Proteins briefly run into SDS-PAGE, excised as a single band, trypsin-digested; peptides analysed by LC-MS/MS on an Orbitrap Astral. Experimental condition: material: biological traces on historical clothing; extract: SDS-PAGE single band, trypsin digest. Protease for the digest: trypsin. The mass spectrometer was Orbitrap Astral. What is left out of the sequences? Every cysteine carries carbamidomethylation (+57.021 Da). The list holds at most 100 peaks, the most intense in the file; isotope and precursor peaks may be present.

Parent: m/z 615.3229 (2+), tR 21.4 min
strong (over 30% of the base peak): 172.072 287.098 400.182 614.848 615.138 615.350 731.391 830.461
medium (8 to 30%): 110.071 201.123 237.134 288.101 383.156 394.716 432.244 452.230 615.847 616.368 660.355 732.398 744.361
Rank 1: NGDIVAIDGVEK
Conf.: 0.99
Formula: C52H88N14O20
Share of listed intensity explained: 54%
Backbone bonds with an ion: 6 of 11
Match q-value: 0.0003
Precursor neutral mass: 1228.631 Da
Peak annotations: y4 432.244, y6 660.355, y7 731.391, y8 830.461, b2 172.072, b3 287.098, b4 400.182, b4-NH3 383.156, b3 isotope 288.101, y7 isotope 732.398